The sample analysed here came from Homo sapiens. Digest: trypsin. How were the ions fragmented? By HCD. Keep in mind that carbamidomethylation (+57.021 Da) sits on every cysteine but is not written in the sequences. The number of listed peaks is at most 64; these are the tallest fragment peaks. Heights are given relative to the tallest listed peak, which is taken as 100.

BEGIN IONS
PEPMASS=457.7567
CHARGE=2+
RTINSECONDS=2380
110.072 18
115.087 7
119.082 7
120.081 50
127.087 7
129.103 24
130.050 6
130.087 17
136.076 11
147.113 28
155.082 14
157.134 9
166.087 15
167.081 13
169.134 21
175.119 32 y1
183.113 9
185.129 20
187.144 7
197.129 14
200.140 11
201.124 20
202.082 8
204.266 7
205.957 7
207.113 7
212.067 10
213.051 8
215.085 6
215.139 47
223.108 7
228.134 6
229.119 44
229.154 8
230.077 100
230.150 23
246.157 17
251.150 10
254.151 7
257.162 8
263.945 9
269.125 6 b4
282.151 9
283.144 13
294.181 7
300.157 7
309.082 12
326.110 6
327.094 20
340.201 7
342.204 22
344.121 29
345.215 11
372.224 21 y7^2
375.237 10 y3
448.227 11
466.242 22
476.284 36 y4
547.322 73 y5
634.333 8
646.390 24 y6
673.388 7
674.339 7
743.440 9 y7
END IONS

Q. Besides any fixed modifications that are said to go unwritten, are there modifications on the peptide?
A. No, none to report.

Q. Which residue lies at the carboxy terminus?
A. Arginine, written R.

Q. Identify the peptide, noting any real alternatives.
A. GGGPVATLSR (prob. 99%)

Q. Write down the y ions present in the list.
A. y1, y3, y4, y5, y6 and y7.

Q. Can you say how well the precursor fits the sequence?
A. Calculated m/z: 457.7563; error: +0.8 ppm.